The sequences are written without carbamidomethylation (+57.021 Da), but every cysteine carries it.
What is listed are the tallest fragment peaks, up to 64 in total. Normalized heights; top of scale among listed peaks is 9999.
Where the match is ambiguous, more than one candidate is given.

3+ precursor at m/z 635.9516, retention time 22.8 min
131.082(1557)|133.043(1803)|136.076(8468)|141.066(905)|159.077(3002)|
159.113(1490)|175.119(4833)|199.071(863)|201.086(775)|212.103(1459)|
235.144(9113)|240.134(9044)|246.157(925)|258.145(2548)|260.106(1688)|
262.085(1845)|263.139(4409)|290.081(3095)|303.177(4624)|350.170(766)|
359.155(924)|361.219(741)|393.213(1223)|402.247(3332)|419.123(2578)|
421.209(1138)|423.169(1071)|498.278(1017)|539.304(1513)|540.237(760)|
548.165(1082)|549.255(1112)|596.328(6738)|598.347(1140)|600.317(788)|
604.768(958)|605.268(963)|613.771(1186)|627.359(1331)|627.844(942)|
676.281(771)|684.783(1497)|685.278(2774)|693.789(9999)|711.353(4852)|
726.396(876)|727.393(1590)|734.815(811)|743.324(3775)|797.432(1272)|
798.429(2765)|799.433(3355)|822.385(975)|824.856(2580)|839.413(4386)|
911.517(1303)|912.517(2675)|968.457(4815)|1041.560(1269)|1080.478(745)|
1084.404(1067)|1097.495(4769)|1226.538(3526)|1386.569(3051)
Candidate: ASVYVCEEEQDGHVQR - 99%
PTMs: only the fixed ones
Monoisotopic mass: 1904.8323 Da
Precursor mass error: +0.4 ppm
Organism: Frankia alni
Stretches of unproven order: A1-S2
Peak identities:
  131.082 a2
  133.043 immonium C(cam)
  136.076 immonium Y
  141.066 b2-H2O
  159.077 b2
  175.119 y1
  235.144 int VY-CO
  240.134 b3-H2O
  258.145 b3
  260.106 int VC
  262.085 int CE-CO
  263.139 int VY
  290.081 int CE
  303.177 y2
  350.170 int SVY
  393.213 a4
  402.247 y3
  419.123 int CEE
  421.209 b4
  423.169 int YVC
  539.304 y4
  548.165 int CEEE
  549.255 y9²⁺
  596.328 y5
  604.768 y10-H2O²⁺
  605.268 y10-H2O²⁺ 13C
  613.771 y10²⁺
  684.783 y11-H2O²⁺
  685.278 y11-NH3²⁺
  693.789 y11²⁺
  711.353 y6
  734.815 y12-NH3²⁺
  743.324 y12²⁺
  822.385 y7-NH3
  824.856 y13²⁺
  839.413 y7
  968.457 y8
  1080.478 y9-NH3
  1097.495 y9
  1226.538 y10
  1386.569 y11
Probable second peptide in the scan: ASAELAEVHSVR/2 at m/z 634.83, with b4 359.155, y3 361.219, y4 498.278, y7 797.432

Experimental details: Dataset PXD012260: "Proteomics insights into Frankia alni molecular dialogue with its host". The sample was sourced from Frankia alni ACN14a. Proteolysis: trypsin. Mass spectrometer used: Q Exactive.